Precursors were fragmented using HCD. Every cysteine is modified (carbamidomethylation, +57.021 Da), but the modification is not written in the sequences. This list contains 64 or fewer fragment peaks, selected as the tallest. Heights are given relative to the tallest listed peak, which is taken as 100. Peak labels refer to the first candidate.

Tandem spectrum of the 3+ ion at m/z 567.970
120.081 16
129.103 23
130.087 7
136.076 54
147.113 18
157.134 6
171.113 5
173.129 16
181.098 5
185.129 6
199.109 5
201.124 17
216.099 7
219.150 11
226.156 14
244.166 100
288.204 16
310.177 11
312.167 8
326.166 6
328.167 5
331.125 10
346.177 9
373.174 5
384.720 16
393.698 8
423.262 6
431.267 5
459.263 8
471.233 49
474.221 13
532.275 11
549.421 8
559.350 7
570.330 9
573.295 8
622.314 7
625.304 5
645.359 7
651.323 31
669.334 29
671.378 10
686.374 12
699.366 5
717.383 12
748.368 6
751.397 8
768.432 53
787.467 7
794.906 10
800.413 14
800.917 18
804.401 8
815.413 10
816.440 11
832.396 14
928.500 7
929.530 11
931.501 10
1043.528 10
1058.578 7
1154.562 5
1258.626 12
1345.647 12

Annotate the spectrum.
y1 +K 147.113; y2 +P 244.166; y6 717.383; y7 +V 816.440; y8 +L 929.530; y9 +E 1058.578; y13++ 751.397; y14++ +S 794.906; b2 +LS 201.124; y1-H2O 129.103; y1-NH3 130.087; y2-H2O 226.156; y6-H2O 699.366; a2 173.129; internal SQD 331.125; internal KED 373.174; internal TKED 474.221

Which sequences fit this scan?
#1 LSSQDLELVTKEDPK (confidence 99%)

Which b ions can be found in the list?
b2.

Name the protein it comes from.
DNA fragmentation factor subunit alpha (DFFA, O00273), residues 255 to 269.

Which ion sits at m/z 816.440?
Ion y7 is the peak at m/z 816.440: the last 7 residues (VTKEDPK), charge 1+.